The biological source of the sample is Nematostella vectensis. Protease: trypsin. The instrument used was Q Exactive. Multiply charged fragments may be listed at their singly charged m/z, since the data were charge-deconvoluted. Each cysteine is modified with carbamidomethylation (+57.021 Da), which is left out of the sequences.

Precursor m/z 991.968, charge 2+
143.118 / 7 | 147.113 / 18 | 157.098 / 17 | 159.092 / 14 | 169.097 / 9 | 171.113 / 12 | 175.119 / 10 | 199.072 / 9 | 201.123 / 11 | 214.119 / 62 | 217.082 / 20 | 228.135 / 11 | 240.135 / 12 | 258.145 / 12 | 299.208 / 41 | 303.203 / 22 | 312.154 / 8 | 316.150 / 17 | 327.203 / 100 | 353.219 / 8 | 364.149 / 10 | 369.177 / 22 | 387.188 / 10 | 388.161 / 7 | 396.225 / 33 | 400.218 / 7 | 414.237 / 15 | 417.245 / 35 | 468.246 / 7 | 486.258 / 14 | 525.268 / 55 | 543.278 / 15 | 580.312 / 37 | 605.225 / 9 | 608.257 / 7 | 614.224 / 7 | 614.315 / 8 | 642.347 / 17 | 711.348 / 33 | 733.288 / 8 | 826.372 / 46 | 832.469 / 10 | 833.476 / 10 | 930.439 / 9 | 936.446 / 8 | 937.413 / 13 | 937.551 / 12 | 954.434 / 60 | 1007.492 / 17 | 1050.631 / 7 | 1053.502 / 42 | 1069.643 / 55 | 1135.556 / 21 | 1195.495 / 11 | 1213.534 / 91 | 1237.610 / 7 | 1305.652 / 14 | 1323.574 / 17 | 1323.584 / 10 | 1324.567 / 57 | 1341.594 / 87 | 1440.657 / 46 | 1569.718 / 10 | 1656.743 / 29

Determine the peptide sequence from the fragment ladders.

Precursor m/z 991.968, charge 2+, neutral mass 1981.921 Da.

y series | from C-terminus | start H2O + H+ (19.018):
y1 147.113: +128.095 = K
y? 303.203: +156.090 = a mass that would fit R, or G + V
y? 417.245: +114.042 = N
y? 580.312: +163.067 = Y
y? 711.348: +131.036 = M
y? 826.372: +115.024 = D
y? 954.434: +128.062 = Q
y? 1053.502: +99.068 = V
y? 1213.534: +160.032 = C(+57.02)
y? 1341.594: +128.060 = Q
y? 1440.657: +99.063 = V
y? 1569.718: +129.061 = E
y? 1656.743: +87.025 = S
Interval from the last y ion to the full peptide (MH+): 326.19 = a stretch of undetermined residues

Starting from a proton (1.007), the b series reads from the N-terminus:
b? 157.098: +156.091 = a mass that would fit R, or G + V
b? 214.119: +57.021 = G
b? 327.203: +113.084 = L/I
b? 414.237: +87.034 = S
b? 543.278: +129.041 = E
b? 642.347: +99.069 = V
b? 930.439: +288.092 = a mass that would fit C(+57.02) + Q

Sequence with mass gaps: [gap 156.091]GLSEVQCVQDMYN[gap 156.090]K. Read L as L or I.

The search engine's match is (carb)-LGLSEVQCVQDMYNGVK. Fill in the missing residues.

The gap of 156.091 is (carb)-L, calculated 156.090.
The gap of 156.090 is GV, calculated 156.090.
Whole peptide: calculated 1981.924 Da, measured 1981.921.

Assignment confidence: very likely, 85%
Fragment ions: 143.118 internal GL-CO; 147.113 y1; 157.098 b1; 171.113 internal GL; 199.072 internal SE-H2O; 201.123 internal LS; 214.119 b2; 217.082 internal SE; 228.135 internal VQ; 240.135 internal GLS-H2O; 258.145 internal GLS; 299.208 a3; 303.203 y3; 316.150 internal SEV; 327.203 b3; 387.188 internal GLSE; 396.225 b4-H2O; 400.218 y4-NH3; 414.237 b4; 417.245 y4; 525.268 b5-H2O; 543.278 b5; 580.312 y5; 642.347 b6; 711.348 y6; 826.372 y7; 930.439 b8; 937.413 y8-NH3; 954.434 y8; 1053.502 y9; 1213.534 y10; 1323.584 y11-H2O; 1324.567 y11-NH3; 1341.594 y11; 1440.657 y12; 1569.718 y13; 1656.743 y14